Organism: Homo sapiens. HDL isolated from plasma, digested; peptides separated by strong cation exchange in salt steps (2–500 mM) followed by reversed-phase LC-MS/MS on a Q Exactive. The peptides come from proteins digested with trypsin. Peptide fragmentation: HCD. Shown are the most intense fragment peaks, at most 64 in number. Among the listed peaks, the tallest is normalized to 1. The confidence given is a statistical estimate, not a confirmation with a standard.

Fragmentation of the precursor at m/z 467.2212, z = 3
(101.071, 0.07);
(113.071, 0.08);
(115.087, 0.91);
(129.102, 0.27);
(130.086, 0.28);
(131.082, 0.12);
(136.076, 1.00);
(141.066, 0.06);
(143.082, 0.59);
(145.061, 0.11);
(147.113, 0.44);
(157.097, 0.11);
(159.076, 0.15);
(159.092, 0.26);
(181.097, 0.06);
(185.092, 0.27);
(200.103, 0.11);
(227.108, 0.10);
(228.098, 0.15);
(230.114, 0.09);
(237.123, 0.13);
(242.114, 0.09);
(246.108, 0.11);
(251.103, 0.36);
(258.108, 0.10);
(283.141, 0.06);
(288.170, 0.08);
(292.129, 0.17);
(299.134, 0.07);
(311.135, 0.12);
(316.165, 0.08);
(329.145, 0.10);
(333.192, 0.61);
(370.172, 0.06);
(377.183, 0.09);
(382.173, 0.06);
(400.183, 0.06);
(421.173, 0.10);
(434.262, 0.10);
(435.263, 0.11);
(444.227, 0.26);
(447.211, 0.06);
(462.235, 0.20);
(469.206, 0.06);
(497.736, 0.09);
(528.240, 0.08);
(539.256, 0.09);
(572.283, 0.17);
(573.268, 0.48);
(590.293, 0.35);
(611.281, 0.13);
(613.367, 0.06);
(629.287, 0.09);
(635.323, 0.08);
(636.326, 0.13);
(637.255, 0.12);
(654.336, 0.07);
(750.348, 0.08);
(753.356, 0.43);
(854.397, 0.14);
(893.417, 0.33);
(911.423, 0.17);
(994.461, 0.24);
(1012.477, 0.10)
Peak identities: 147.11 (y(1)+), 333.19 (y(2)+), 462.24 (y(3)+), 590.29 (y(4)+), 753.36 (y(5)+), 377.18 (y(5)++), 854.40 (y(6)+), 911.42 (y(7)+), 1012.48 (y(8)+), 629.29 (y(11)++), 143.08 (b(2)+), 230.11 (b(3)+), 129.10 (y(1)-H2O+), 130.09 (y(1)-NH3+), 316.17 (y(2)-NH3+), 444.23 (y(3)-H2O+), 572.28 (y(4)-H2O+), 573.27 (y(4)-NH3+), 893.42 (y(7)-H2O+), 447.21 (y(7)-H2O++), 994.46 (y(8)-H2O+), 497.74 (y(8)-H2O++), 370.17 (b(5)-H2O+), 528.24 (b(7)-H2O+), 115.09 (a(2)+), 131.08 (internal-AS-CO), 141.07 (internal-AS-H2O), 145.06 (internal-SG), 159.08 (internal-AS), 228.10 (internal-SGT-H2O), 246.11 (internal-SGT), 258.11 (internal-QE), 292.13 (internal-YQ), 421.17 (internal-YQE), 101.07 (Q immonium), 136.08 (Y immonium), 159.09 (W immonium)
Proposed peptide: AASGTTGTYQEWK
Probability correct: 99%
Modifications: none | Chemical formula: C61H90N16O22 | Protein: Apolipoprotein B-100 (APOB, P04114) | Position in protein: 4133-4145 | Taxon: Homo sapiens | Neutral mass: 1398.642 Da